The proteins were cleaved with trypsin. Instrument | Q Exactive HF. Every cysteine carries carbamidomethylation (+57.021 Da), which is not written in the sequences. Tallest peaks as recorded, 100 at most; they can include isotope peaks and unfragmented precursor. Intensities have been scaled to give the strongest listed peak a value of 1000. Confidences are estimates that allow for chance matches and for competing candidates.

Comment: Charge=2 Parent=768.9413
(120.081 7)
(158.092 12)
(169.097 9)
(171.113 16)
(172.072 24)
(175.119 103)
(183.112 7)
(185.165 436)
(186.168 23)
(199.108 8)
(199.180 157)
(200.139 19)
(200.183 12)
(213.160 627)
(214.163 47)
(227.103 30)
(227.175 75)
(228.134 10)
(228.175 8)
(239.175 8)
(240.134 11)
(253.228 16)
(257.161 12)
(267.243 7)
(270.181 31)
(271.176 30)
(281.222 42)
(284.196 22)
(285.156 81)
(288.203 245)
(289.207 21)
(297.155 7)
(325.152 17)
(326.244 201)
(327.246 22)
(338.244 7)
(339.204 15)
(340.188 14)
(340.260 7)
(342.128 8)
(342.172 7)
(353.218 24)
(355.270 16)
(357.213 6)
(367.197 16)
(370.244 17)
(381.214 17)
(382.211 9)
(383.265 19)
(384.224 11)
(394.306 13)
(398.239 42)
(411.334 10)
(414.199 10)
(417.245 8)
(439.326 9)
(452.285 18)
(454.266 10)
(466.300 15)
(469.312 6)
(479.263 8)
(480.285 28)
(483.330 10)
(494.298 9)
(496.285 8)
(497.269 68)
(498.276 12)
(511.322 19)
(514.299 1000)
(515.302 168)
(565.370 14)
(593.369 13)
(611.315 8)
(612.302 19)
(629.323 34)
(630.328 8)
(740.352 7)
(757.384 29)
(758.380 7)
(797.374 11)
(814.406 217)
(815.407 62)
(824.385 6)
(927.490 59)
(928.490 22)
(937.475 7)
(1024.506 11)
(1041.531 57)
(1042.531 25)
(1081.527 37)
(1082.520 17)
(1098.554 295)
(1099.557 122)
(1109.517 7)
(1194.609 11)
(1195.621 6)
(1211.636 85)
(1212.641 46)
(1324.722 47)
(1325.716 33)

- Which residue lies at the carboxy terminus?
  Arginine (R)

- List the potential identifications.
  VILIGNLGQDPEIR, probability 99%

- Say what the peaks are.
  y1	175.119
y2	288.203
y3	417.245
y4	514.299
y5	629.323
y6	757.384
y7	814.406
y8	927.490
y9	1041.531
y10	1098.554
y11	1211.636
y12	1324.722
b2	213.160
b3	326.244
b4	439.326
y1-NH3	158.092
y2-NH3	271.176
y4-H2O	496.285
y4-NH3	497.269
y5-H2O	611.315
y5-NH3	612.302
y6-NH3	740.352
y7-NH3	797.374
y9-NH3	1024.506
y10-NH3	1081.527
y11-NH3	1194.609
b6-NH3	593.369
a2	185.165
a4	411.334
int IG	171.113
int GN	172.072
int PE-CO	199.108
int IL-CO	199.180
int NL-CO	200.139
int PE	227.103
int IL	227.175
int NL	228.134
int LIG	284.196
int IGN	285.156
int PEI	340.188
int ILI	340.260
int DPE	342.128
int LIGN	398.239
int LGQD	414.199
a2 M+1	186.168
int IL-CO M+1	200.183
b2 M+1	214.163
y2 M+1	289.207
b3 M+1	327.246
y4-NH3 M+1	498.276
y4 M+1	515.302
y5 M+1	630.328
y7 M+1	815.407
y8 M+1	928.490
y9 M+1	1042.531
y10 M+1	1099.557
y11-NH3 M+1	1195.621
y11 M+1	1212.641
y12 M+1	1325.716

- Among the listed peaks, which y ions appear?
  y1, y2, y3, y4, y5, y6, y7, y8, y9, y10, y11 and y12.

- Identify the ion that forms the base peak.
  That's y4 at m/z 514.299, in other words the last 4 residues (PEIR), charge 1+.

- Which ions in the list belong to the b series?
  b2, b3 and b4.

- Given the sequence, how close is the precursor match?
  Against the calculated m/z of 768.9408, the error is +0.6 ppm.